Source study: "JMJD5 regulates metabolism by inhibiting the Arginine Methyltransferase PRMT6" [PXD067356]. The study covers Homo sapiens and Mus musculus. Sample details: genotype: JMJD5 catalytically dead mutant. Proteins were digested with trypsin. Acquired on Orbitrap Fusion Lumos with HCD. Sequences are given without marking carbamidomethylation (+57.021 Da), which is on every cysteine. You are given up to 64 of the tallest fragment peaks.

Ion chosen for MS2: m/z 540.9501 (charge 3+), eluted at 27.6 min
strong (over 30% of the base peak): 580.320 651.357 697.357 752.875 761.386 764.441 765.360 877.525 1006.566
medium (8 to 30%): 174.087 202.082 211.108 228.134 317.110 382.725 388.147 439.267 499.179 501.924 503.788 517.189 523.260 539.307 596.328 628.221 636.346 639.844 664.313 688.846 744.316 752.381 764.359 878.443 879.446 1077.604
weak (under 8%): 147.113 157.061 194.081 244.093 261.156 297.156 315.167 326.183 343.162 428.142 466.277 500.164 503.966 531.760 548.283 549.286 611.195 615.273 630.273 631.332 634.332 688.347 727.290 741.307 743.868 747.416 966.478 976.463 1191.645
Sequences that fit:
1) VQDSNAEILANYRK 0.99
Modified residues: none; Theoretical neutral mass: 1619.8267 Da; Error: +1.1 ppm; Share of listed intensity explained: 76%; Cleavages seen: 12 of 13; Protein: Uveal autoantigen with coiled-coil domains and ankyrin repeats (UACA, Q9BZF9); Location: 942-955; Taxon: Homo sapiens
Identified fragments:
  147.113 y1
  466.277 y3
  580.320 y4
  651.357 y5
  326.183 y5 2+
  764.441 y6
  382.725 y6 2+
  877.525 y7
  439.267 y7 2+
  1006.566 y8
  503.788 y8 2+
  1077.604 y9
  539.307 y9 2+
  1191.645 y10
  596.328 y10 2+
  639.844 y11 2+
  697.357 y12 2+
  761.386 y13 2+
  228.134 b2
  343.162 b3
  615.273 b6
  744.316 b7
  634.332 y5-NH3
  747.416 y6-NH3
  631.332 y11-NH3 2+
  688.347 y12-H2O 2+
  688.846 y12-NH3 2+
  752.381 y13-H2O 2+
  752.875 y13-NH3 2+
  211.108 b2-NH3
  727.290 b7-NH3
  315.167 a3
  174.087 internal-SN-CO
  202.082 internal-SN
  244.093 internal-QD
  317.110 internal-DSN
  388.147 internal-DSNA